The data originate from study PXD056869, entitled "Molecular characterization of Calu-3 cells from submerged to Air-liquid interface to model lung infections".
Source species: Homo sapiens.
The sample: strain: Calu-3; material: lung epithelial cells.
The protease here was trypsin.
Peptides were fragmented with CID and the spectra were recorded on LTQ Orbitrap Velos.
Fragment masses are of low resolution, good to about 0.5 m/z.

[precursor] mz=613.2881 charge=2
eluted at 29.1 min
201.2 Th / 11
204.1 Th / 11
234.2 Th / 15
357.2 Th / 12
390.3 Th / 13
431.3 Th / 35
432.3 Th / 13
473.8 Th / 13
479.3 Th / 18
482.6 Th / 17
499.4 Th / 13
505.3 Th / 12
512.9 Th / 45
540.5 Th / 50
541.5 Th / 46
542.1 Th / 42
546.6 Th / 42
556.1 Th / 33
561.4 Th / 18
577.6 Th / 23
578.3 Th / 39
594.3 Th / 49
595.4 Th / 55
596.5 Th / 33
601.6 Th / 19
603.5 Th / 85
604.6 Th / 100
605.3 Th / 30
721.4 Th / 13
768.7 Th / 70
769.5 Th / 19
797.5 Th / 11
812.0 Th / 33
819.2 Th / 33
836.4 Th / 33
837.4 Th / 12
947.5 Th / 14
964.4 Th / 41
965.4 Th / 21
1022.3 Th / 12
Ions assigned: 204.1: y2, 234.2: a2, 390.3: b3, 473.8: y8-H2O²⁺, 479.3: y4, 505.3: b4, 604.6: precursor-H2O²⁺, 721.4: y6, 836.4: y7, 837.4: y7+i, 947.5: y8-NH3, 964.4: y8, 965.4: y8+i, 1022.3: b8
Matches: {"NFQDNQFQGK": "confident, 99%"}
Modified residues: none; Elemental formula: C53H76N16O18; Theoretical neutral mass: 1224.5523 Da; Precursor error: +7.6 ppm; Explained intensity: 27%; Bonds covered: 5 of 9; From protein: Neutrophil gelatinase-associated lipocalin (LCN2, P80188); Location: 41-50; Observed mass: 1224.562 Da